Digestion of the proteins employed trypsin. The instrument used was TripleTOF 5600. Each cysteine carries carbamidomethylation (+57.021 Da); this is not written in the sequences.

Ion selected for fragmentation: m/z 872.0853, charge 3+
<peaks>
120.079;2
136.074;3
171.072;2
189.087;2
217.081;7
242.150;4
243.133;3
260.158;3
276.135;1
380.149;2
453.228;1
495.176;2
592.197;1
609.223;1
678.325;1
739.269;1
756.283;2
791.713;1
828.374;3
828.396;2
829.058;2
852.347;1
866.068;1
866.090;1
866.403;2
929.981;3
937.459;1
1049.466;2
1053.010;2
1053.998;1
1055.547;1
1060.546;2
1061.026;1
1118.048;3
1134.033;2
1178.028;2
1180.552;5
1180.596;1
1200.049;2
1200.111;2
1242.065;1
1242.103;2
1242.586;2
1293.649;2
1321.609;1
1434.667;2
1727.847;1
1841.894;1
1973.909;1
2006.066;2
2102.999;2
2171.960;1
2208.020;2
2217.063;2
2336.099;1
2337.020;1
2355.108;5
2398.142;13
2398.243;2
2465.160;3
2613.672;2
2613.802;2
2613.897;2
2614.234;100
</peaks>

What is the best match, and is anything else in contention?
  TDYDNFLMAHLINEKDGETFQL (confident)

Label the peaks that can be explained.
Imm-F at 120.079, Imm-Y at 136.074, a2 at 189.087, b2 at 217.081, y2-H2O at 242.150, y2-NH3 at 243.133, y2 at 260.158, b3 at 380.149, internal-LMAH at 453.228, b4 at 495.176, b5-NH3 at 592.197, b5 at 609.223, b6-NH3 at 739.269, b6 at 756.283, b7-NH3 at 852.347, prec-H2O³⁺ at 866.068, prec-NH3³⁺ at 866.403, y16²⁺ at 929.981, y8 at 937.459, y9-NH3 at 1049.466, b18²⁺ at 1053.998, y18²⁺ at 1060.546, y19²⁺ at 1118.048, b20²⁺ at 1178.028, y10 at 1180.552, b21²⁺ at 1242.065, y11 at 1293.649, b11 at 1321.609, b12 at 1434.667, y15-H2O at 1727.847, y16-NH3 at 1841.894, y18-NH3 at 2102.999, b19 at 2208.020, y19-H2O at 2217.063, b20-H2O at 2337.020, b20 at 2355.108, y20 at 2398.142, b21-H2O at 2465.160, prec at 2614.234

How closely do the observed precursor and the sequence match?
The error is +10.8 ppm relative to the theoretical m/z of 872.0758.

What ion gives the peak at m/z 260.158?
mz=260.158; ion=y2; description=the last 2 residues (QL), charge 1+